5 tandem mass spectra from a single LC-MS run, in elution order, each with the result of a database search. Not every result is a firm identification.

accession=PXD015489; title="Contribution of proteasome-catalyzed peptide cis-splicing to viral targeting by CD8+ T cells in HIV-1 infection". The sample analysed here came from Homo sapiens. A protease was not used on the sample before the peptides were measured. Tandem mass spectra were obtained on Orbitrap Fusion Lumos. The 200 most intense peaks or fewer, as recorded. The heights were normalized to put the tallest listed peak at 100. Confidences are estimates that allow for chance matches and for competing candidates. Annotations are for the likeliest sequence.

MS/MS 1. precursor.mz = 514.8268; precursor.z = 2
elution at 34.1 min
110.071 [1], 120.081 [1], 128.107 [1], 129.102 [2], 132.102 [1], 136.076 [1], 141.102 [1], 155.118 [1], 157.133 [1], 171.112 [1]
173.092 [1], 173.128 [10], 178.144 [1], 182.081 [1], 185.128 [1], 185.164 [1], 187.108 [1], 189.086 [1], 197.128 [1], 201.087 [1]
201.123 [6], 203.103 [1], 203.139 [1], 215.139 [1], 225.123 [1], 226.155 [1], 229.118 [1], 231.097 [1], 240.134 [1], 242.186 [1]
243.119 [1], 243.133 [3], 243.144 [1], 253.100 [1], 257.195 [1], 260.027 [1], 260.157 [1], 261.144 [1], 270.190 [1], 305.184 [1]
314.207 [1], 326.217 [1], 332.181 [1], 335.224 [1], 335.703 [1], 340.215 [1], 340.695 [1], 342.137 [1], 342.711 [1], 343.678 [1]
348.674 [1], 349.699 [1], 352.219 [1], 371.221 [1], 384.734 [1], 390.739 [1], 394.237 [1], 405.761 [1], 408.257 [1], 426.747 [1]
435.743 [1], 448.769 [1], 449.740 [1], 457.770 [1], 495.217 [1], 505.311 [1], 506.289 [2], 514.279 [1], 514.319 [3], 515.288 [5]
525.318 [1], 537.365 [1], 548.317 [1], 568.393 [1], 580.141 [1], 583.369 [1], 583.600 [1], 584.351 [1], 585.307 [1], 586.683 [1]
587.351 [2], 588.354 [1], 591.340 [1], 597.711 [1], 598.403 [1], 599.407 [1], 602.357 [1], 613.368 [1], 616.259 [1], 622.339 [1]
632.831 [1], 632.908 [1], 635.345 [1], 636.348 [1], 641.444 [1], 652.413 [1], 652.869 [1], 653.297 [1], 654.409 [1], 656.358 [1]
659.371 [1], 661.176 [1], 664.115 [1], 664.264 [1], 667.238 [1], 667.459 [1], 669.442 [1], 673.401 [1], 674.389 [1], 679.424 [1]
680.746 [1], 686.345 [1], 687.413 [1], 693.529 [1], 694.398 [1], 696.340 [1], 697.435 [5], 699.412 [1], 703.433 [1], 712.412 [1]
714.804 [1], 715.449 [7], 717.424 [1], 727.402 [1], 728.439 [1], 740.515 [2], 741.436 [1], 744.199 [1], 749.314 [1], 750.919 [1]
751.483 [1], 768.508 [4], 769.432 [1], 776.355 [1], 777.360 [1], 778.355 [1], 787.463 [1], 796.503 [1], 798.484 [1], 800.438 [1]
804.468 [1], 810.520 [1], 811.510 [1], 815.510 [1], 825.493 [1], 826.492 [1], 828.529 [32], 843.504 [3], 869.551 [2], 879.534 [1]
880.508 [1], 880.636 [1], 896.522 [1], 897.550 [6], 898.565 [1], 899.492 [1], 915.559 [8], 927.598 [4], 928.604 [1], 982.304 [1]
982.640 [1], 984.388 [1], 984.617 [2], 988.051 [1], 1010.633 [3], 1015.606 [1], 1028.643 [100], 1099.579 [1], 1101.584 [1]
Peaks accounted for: y1 132.102, y2 261.144, y5 587.351, y6 715.449, y7 828.529, y8 927.598, b2 201.123, b3 314.207, b5 598.403, b6 669.442, b6^2 335.224, b7 768.508, b8 897.550, y2-H2O 243.133, y6-H2O 697.435, y7-H2O 810.520, y7-NH3 811.510, y7-H2O^2 405.761, b6-NH3 652.413, b6-H2O^2 326.217, b7-NH3 751.483, b8-H2O 879.534, a2 173.128, a6 641.444, a7 740.515, a8 869.551, prec 1028.643, y5 13C 588.354, b5 13C 599.407, y8 13C 928.604
Candidate peptides:
  TVLKRAVEL, firm, 99%
Mods: none
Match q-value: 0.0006
Organism: Homo sapiens

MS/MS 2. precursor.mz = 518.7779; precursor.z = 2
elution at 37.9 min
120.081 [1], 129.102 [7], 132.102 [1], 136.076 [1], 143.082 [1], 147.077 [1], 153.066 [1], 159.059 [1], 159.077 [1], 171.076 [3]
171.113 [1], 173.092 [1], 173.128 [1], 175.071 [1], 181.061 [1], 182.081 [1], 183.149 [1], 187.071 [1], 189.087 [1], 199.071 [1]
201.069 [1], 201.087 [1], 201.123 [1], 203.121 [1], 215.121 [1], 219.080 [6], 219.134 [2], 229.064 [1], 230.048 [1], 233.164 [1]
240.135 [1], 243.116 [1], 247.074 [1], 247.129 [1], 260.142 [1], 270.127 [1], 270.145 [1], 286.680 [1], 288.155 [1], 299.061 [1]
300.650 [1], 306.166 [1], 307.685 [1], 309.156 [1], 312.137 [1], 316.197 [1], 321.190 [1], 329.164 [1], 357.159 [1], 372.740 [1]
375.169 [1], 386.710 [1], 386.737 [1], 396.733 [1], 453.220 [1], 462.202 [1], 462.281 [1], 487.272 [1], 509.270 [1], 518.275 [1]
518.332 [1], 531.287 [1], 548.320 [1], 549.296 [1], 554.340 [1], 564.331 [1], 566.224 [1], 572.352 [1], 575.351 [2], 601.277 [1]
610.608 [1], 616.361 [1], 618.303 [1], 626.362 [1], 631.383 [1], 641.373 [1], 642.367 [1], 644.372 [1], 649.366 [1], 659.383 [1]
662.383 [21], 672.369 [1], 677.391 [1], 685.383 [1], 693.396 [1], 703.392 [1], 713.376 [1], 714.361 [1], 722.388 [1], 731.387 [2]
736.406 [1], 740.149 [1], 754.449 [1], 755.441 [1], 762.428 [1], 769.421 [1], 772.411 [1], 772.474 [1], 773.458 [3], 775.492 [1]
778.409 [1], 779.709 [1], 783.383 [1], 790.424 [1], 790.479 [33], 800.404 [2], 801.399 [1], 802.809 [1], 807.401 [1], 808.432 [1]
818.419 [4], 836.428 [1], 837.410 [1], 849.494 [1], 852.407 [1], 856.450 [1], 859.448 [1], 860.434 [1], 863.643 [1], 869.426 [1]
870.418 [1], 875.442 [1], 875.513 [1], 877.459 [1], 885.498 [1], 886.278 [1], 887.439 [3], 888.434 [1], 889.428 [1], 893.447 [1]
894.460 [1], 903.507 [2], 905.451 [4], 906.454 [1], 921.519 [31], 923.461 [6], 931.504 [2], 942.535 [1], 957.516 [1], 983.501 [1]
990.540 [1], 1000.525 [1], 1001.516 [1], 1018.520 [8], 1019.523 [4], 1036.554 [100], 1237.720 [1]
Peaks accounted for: y1 132.102, y2 219.134, y3 306.166, y5 575.351, y6 662.383, y7 790.479, y8 921.519, b2 247.074, b3 375.169, b4 462.202, b5 618.303, b6 731.387, b7 818.419, b8 905.451, y2-H2O 201.123, y3-H2O 288.155, y6-H2O 644.372, y7-H2O 772.474, y7-NH3 773.458, y7-H2O^2 386.737, y8-H2O 903.507, b2-H2O 229.064, b3-H2O 357.159, b5-NH3 601.277, b5-H2O^2 300.650, b6-H2O 713.376, b6-NH3 714.361, b7-H2O 800.404, b8-H2O 887.439, a2 219.080, a6 703.392, a7 790.424, a8 877.459, int. SS-CO 147.077, int. SS 175.071, int. MK 260.142, b8 13C 906.454
Candidate peptides:
  DMKSRLSSL, firm, 99%
Mods: none
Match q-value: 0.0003
Organism: Homo sapiens

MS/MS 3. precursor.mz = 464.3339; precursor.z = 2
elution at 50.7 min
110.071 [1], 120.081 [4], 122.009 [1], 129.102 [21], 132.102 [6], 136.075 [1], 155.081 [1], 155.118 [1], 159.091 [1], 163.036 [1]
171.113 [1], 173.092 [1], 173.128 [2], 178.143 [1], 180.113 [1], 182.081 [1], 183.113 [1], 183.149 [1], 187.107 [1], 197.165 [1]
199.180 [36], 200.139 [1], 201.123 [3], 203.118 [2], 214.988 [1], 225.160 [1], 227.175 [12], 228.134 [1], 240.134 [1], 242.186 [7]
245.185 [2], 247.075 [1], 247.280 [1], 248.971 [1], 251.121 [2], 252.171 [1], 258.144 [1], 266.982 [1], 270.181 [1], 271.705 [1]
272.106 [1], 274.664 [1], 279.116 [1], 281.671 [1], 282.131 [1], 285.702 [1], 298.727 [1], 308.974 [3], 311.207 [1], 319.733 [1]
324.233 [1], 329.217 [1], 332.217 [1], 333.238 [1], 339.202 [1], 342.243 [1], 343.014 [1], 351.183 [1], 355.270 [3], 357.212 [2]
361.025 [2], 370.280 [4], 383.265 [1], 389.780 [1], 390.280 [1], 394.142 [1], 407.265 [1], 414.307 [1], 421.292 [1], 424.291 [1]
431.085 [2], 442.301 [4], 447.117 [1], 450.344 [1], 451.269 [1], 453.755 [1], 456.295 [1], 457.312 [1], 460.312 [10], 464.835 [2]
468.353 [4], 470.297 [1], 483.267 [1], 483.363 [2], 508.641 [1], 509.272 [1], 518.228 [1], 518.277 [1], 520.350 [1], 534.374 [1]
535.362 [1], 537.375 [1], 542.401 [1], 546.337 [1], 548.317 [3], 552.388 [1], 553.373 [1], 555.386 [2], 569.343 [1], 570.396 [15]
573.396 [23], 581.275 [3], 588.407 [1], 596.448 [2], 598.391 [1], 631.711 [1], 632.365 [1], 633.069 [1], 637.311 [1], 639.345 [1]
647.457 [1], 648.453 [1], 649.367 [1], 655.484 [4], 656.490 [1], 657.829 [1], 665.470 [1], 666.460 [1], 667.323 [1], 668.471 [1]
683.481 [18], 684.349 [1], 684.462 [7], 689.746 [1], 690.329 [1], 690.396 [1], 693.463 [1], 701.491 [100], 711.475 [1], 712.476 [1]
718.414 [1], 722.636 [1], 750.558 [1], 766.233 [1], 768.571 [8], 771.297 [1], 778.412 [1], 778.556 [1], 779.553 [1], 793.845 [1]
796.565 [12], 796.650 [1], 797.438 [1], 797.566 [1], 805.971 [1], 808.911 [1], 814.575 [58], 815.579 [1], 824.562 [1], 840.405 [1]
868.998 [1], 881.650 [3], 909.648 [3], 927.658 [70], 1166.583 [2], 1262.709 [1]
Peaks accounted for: y1 132.102, y2 245.185, y3 332.217, y4 460.312, y5 573.396, y6 701.491, y7 814.575, b2 227.175, b3 355.270, b4 468.353, b5 596.448, b5^2 298.727, b6 683.481, b6^2 342.243, b7 796.565, y4-H2O 442.301, y5-H2O 555.386, y6-NH3 684.462, b4-H2O 450.344, b6-H2O 665.470, b6-NH3 666.460, b6-H2O^2 333.238, b7-H2O 778.556, b7-H2O^2 389.780, a2 199.180, a6 655.484, a7 768.571, prec 927.658, int. SL-CO 173.128, int. SL-H2O 183.113, int. SL 201.123, int. LK 242.186, int. LKS-H2O 311.207, int. LKS 329.217, int. KLK 370.280, int. KLKS 457.312, int. LKLK 483.363, a6 13C 656.490, b7-H2O 13C 779.553, b7 13C 797.566, y7 13C 815.579
Candidate peptides:
  ILKLKSLL, fair, 80%
  ILLKSKLL, speculative, 15%
Another sequence also explains some of the peaks.

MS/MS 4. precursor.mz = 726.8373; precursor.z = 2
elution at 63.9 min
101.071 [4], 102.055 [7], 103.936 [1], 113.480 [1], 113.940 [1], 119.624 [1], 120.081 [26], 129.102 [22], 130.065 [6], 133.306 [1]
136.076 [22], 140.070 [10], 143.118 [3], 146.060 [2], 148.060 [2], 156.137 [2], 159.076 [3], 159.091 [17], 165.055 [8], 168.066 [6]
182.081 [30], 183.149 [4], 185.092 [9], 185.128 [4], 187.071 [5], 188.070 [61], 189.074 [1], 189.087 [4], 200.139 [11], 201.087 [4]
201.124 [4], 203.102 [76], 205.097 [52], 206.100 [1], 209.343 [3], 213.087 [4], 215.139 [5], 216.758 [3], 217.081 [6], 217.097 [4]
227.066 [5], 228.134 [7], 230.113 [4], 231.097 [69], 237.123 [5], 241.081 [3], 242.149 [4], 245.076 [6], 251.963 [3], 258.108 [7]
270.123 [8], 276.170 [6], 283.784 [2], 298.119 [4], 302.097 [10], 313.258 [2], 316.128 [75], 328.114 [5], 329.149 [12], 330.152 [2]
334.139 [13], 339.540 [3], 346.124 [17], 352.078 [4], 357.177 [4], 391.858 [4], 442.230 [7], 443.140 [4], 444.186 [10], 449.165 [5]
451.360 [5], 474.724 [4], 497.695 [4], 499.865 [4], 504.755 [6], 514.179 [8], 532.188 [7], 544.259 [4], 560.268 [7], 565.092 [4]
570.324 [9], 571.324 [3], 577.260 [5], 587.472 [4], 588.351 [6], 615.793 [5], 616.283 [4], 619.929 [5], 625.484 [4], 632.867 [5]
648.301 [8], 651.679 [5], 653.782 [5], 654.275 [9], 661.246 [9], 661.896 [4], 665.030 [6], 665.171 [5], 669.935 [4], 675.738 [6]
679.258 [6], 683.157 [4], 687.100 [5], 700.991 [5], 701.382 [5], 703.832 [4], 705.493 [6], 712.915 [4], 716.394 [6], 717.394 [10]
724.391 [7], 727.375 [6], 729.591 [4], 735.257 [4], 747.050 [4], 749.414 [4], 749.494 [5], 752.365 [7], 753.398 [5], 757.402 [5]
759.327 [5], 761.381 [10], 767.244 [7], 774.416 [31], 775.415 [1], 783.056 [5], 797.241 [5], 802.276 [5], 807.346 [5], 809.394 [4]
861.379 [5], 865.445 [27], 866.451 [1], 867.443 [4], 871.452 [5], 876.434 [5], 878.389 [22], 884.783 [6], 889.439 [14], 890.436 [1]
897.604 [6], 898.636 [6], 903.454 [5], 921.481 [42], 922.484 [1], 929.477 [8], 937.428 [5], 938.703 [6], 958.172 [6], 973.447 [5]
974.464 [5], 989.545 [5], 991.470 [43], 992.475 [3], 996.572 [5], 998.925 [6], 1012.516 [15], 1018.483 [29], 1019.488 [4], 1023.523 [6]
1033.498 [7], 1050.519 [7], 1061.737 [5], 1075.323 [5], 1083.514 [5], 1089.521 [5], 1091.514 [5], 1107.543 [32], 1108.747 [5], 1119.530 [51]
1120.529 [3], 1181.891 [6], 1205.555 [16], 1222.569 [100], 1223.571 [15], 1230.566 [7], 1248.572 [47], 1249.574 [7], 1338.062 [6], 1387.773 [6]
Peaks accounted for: y1 205.097, y2 334.139, y6 774.416, y7 921.481, y8 1050.519, y9 1107.543, y10 1222.569, b2 231.097, b3 346.124, b5 532.188, b6 679.258, b7 807.346, b8 878.389, b9 991.470, b10 1119.530, b10^2 560.268, b11 1248.572, y2-H2O 316.128, y3-H2O 444.186, y8-NH3 1033.498, y10-NH3 1205.555, b2-H2O 213.087, b3-H2O 328.114, b5-H2O 514.179, b6-H2O 661.246, b11-H2O 1230.566, a2 203.102, int. GE-CO 159.076, int. AL 185.128, int. GE 187.071, int. KA 200.139, int. ED-CO 217.081, int. ED-H2O 227.066, int. QE-CO 230.113, int. LQ 242.149, int. ED 245.076, int. QE 258.108, int. FK 276.170, int. EDG 302.097, int. ALQE 442.230, int. DGEF 449.165, immonium Q 101.071, immonium E 102.055, immonium F 120.081, immonium W 159.091, y1 13C 206.100, y6 13C 775.415, y7 13C 922.484, b9 13C 992.475, b10 13C 1120.529, y10 13C 1223.571, b11 13C 1249.574
Candidate peptides:
  TEDGEFKALQEW, firm, 99%
Mods: none
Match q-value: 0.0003
Organism: Homo sapiens

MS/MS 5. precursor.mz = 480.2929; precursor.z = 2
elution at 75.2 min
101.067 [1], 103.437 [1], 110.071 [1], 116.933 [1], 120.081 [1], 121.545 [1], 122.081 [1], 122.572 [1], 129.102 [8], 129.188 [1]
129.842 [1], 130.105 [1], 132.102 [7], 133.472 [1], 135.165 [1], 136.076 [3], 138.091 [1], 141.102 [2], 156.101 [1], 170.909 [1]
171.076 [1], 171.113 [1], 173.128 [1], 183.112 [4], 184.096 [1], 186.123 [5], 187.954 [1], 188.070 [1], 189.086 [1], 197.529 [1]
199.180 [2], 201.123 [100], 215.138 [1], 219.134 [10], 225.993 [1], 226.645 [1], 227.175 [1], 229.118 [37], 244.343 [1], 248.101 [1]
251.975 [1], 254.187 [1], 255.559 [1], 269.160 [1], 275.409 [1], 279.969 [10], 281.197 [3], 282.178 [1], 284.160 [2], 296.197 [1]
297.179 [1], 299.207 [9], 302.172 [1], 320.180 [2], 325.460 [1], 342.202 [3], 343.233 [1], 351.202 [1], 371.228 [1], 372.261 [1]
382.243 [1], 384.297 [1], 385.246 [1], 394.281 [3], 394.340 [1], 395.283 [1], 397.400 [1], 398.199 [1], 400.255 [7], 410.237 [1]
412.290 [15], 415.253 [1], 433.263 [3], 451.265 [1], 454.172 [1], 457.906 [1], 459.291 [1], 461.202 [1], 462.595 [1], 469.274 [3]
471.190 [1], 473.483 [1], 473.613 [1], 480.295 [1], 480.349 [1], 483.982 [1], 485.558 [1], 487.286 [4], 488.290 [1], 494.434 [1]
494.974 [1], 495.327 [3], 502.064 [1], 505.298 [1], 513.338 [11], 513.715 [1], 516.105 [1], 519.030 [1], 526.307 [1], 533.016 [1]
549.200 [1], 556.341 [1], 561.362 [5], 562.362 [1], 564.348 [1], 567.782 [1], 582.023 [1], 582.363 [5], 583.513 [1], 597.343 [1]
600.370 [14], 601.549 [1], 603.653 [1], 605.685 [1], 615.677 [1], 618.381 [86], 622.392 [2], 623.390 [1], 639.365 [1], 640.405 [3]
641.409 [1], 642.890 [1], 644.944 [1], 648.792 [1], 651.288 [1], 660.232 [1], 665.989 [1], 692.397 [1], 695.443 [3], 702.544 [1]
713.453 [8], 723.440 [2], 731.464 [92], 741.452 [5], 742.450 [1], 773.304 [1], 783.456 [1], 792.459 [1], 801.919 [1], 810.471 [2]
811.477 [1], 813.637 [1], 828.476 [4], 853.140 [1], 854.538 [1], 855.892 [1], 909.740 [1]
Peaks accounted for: y1 132.102, y2 219.134, y3 320.180, y4 433.263, y5 561.362, y6 618.381, y7 731.464, b2 229.118, b3 342.202, b6 640.405, b7 741.452, b7^2 371.228, b8 828.476, y3-H2O 302.172, y4-H2O 415.253, y6-H2O 600.370, y7-H2O 713.453, b6-H2O 622.392, b7-H2O 723.440, b8-H2O 810.471, a2 201.123, prec^2 480.295, int. TS-H2O 171.076, int. IG 171.113, int. GK 186.123, int. TS 189.086, int. LI-CO 199.180, int. LT 215.138, int. LI 227.175, int. IGK 299.207, int. KLT 343.233, int. GKLT 400.255, int. LIGK 412.290, y5 13C 562.362, b6-H2O 13C 623.390, b6 13C 641.409, b7 13C 742.450, b8-H2O 13C 811.477
Candidate peptides:
  DLIGKLTSL, firm, 99%
Mods: none
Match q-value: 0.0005
Organism: Homo sapiens